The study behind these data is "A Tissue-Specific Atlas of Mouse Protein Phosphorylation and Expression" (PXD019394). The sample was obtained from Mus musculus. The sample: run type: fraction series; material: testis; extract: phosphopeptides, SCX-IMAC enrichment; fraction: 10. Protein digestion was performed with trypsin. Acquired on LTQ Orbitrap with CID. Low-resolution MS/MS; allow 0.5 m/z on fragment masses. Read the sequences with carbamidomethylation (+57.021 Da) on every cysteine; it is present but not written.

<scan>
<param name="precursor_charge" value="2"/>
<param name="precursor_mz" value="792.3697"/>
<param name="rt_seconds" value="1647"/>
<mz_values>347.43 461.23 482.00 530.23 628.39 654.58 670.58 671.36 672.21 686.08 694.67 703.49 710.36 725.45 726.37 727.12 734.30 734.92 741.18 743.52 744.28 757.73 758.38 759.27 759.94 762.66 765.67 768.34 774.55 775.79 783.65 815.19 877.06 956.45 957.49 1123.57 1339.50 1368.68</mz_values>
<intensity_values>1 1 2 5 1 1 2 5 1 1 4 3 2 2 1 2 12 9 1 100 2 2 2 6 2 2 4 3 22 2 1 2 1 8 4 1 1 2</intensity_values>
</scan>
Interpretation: KSSTGS(+79.97)PTSPINAEK
Confidence: moderate, 65%
Other contenders: KSS(+79.97)TGSPTSPINAEK - very low, 15%; KSST(+79.97)GSPTSPINAEK - very low, 10%; KS(+79.97)STGSPTSPINAEK - very low, 5%
Localization is not certain.
Fragment ions for the first candidate:
b6-H3PO4	530.23
y6	671.36
y6 iso1	672.21
b7	725.45
b7 iso1	726.37
precursor-H3PO4++	743.52
b9-H3PO4	815.19
y9	956.45
y9 iso1	957.49
b14-H3PO4	1339.50